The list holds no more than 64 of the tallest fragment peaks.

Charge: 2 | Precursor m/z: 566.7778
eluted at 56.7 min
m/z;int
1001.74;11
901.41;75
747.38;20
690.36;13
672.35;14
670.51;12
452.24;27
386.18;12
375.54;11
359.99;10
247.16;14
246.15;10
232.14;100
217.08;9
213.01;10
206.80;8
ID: NDRGPFVDGR 0.90
Mass error: -0.9 ppm
Cleavages seen: 4 of 9
Protein: Probable endolytic peptidoglycan transglycosylase RlpA (rlpA-2, Q8KA94)
Termini: one end was not made by the enzyme
Residues whose order the peaks leave open: N1-D2, P5-D8, G9-R10
Peak annotations: y2+ 232.14; b3+ 386.18; y8++ 452.24; y6-H2O+ 672.35; y6+ 690.36; y7+ 747.38; b8+ 901.41

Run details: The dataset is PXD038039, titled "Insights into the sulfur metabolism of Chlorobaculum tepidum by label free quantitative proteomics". Sample organism: Chlorobaculum tepidum TLS. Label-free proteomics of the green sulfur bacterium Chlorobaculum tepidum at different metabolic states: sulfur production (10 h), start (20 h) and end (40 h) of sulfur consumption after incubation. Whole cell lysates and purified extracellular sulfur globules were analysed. Conditions of this sample: material: whole cell lysate; time: 20 hours post incubation. Proteins were digested with trypsin. Tandem mass spectra were obtained by HCD.